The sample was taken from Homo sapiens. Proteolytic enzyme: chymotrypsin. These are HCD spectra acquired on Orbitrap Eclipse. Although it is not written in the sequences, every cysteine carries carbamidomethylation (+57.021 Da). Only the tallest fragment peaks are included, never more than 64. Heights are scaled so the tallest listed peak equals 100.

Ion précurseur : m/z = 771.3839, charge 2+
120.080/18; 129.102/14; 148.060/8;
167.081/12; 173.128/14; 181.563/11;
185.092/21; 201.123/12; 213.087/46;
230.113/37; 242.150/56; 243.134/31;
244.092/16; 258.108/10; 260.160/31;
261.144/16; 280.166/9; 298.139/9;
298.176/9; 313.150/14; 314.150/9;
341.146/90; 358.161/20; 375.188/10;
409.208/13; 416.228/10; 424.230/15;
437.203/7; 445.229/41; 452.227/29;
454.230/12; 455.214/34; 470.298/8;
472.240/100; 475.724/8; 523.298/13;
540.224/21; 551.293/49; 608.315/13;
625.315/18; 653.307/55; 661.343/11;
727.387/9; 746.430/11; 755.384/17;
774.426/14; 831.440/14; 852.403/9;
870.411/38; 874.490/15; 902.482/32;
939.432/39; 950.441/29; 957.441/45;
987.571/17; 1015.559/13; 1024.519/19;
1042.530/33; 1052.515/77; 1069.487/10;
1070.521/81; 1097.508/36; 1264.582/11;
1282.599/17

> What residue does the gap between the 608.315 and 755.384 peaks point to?
With a residue mass of 147.068, phenylalanine (F) matches the gap of 147.069.

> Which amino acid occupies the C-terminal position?
Leucine or isoleucine, L/I.

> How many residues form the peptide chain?
15 residues.

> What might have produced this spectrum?
  SLGGHVGFDSLPDQL, high

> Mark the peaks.
F immonium = 120.080, a2 = 173.128, PD-CO internal = 185.092, b2 = 201.123, PD internal = 213.087, y2-H2O = 242.150, y2-NH3 = 243.134, DQ internal = 244.092, y2 = 260.160, SLP-H2O internal = 280.166, SLP internal = 298.176, PDQ internal = 341.146, y3-NH3 = 358.161, y3 = 375.188, a5 = 424.230, b5 = 452.227, y4-H2O = 454.230, y4-NH3 = 455.214, y4 = 472.240, a6 = 523.298, b6 = 551.293, b7 = 608.315, a8 = 727.387, b8 = 755.384, b9-H2O = 852.403, b9 = 870.411, b10-H2O = 939.432, b10 = 957.441, a11 = 1042.530, b11-H2O = 1052.515, b11 = 1070.521, b13 = 1282.599

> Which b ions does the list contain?
b2, b5, b6, b7, b8, b9, b10, b11 and b13.

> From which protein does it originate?
Septin-8 (SEPTIN8, Q92599), residues 20 to 34.

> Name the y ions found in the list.
y2, y3 and y4.

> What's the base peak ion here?
It is y4 at m/z 472.240: the last 4 residues (PDQL), charge 1+.